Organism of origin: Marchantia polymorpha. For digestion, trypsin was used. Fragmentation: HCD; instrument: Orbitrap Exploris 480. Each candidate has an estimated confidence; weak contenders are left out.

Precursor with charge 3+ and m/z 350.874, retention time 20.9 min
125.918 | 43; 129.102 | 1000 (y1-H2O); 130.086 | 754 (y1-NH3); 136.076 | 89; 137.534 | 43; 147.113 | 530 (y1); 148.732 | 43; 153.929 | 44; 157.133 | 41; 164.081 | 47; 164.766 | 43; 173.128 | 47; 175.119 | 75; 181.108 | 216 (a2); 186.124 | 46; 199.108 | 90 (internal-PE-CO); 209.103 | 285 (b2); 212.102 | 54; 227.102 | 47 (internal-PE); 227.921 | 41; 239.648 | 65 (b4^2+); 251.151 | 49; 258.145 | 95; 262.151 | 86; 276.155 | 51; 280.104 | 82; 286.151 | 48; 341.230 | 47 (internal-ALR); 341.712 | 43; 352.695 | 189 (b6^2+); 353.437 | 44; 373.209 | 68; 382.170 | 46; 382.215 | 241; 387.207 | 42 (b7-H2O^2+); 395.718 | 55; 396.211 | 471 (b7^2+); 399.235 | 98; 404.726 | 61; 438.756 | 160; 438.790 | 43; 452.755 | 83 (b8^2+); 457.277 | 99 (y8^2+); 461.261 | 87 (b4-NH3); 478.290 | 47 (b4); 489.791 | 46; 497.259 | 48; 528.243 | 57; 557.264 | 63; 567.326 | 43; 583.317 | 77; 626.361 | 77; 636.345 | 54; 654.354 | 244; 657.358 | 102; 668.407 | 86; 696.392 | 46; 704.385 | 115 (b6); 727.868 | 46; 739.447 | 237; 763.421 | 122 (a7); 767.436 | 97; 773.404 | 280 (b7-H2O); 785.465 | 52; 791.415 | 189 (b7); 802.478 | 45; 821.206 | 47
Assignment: HALRPESIK
ID confidence: 98%
Could also be: none close
Mods: none; Elemental formula: C46H79N15O13; Calculated mass: 1049.5982 Da; Bond coverage: 6 of 8; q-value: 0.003; Source protein: RNA helicase (AXG93_3661s1020, A0A176VKJ8); Position in protein: 224-232; Measured neutral mass: 1049.600 Da; Order taken from the database: L3-R4, P5-E6